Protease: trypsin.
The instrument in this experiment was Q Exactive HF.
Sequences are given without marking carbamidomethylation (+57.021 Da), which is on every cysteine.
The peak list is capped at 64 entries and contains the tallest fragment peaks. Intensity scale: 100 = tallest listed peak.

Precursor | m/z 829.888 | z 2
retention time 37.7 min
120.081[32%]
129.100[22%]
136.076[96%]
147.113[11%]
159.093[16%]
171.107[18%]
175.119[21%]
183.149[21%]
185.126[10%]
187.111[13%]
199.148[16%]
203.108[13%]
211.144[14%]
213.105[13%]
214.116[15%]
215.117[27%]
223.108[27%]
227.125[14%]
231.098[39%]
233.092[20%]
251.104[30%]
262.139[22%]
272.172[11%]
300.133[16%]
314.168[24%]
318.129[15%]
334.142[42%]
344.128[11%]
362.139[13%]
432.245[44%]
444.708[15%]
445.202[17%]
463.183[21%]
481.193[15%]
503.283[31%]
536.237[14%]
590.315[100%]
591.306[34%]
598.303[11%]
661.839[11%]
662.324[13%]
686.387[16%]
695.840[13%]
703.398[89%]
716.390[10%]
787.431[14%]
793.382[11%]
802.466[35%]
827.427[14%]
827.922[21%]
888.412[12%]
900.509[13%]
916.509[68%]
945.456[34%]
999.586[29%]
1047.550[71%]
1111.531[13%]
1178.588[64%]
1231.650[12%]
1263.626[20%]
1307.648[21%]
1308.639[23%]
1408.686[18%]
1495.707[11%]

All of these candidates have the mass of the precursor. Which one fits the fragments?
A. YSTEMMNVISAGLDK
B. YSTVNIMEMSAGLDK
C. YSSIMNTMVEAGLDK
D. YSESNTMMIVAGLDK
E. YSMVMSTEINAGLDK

It is A, YSTEMMNVISAGLDK. Matching b and y ions: 14 for A, 9 for B, 7 for C, 7 for D and 9 for E.

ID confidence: 99%
Peaks accounted for:
* 136.076 = immonium Y
* 147.113 = y1
* 223.108 = a2
* 231.098 = internal TE
* 233.092 = b2-H2O
* 251.104 = b2
* 262.139 = y2
* 318.129 = internal STE
* 334.142 = b3-H2O
* 344.128 = internal TEM-H2O
* 362.139 = internal TEM
* 432.245 = y4
* 463.183 = b4-H2O
* 481.193 = b4
* 503.283 = y5
* 590.315 = y6
* 695.840 = y13-H2O++
* 703.398 = y7
* 802.466 = y8
* 916.509 = y9
* 1047.550 = y10
* 1178.588 = y11
* 1408.686 = y13
* 1495.707 = y14